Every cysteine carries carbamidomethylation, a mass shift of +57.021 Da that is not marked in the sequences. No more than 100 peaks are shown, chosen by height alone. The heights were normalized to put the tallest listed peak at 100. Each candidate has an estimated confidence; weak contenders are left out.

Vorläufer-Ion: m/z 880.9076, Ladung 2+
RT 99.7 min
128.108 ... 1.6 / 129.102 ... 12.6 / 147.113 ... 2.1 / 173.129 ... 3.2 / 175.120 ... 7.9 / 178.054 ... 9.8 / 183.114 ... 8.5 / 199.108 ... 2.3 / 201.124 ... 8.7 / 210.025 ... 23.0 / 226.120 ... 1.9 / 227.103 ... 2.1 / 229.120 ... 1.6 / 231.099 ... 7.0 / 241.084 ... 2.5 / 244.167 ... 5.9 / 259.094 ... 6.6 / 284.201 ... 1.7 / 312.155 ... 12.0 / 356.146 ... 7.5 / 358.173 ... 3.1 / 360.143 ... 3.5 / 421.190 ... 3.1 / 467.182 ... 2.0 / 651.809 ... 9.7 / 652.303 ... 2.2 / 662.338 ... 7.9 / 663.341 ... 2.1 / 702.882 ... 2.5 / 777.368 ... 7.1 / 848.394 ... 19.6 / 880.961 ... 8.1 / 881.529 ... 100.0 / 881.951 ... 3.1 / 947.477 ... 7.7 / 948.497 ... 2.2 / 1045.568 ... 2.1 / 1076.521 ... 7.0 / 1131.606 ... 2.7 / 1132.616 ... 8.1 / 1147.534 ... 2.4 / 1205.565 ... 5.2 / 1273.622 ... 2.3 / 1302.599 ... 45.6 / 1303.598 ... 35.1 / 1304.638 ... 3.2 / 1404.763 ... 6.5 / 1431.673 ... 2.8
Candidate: VTEEPEEVADLQMDR
Assignment confidence: confident, 99%
Modifications: none
Chemical formula: C72H117N19O30S
Mass error: +4.1 ppm
Backbone bonds with an ion: 11 of 14
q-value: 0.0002
Source protein: LD47540p (l(2)k09848, Q7K4B2)
Location: 338-352
Organism: Drosophila melanogaster
Residues whose order the peaks leave open: V1-T2, L11-Q12, M13-D14
Fragment assignments: a2 at 173.129, y1 at 175.120, b2-H2O at 183.114, int(EP-CO) at 199.108, b2 at 201.124, int(EP) at 227.103, int(EV) at 229.120, int(TE) at 231.099, int(EE-H2O) at 241.084, int(EE) at 259.094, b3-H2O at 312.155, int(EEP) at 356.146, int(TEE) at 360.143, y3 at 421.190, y11++ at 651.809, y5 at 662.338, y5 M+1 at 663.341, y6 at 777.368, y7 at 848.394, y8 at 947.477, y9 at 1076.521, y10 at 1205.565, y11 at 1302.599, y11 M+1 at 1303.598, y12 at 1431.673

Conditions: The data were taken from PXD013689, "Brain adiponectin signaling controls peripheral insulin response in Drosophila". The material is from Drosophila melanogaster. Co-immunoprecipitation mass spectrometry was used to find endogenous interactors of the Drosophila adiponectin receptor (AdipoR). Myc-tagged AdipoR was pulled down with anti-Myc beads from larvae that express it ubiquitously. Wild-type larvae and larvae expressing an unrelated Myc-tagged seven-pass membrane protein (Smo-myc) served as negative controls, and co-expression with human adiponectin served as a positive control, each in triplicate. The protein sample was treated with trypsin for digestion. MS instrument: Q Exactive.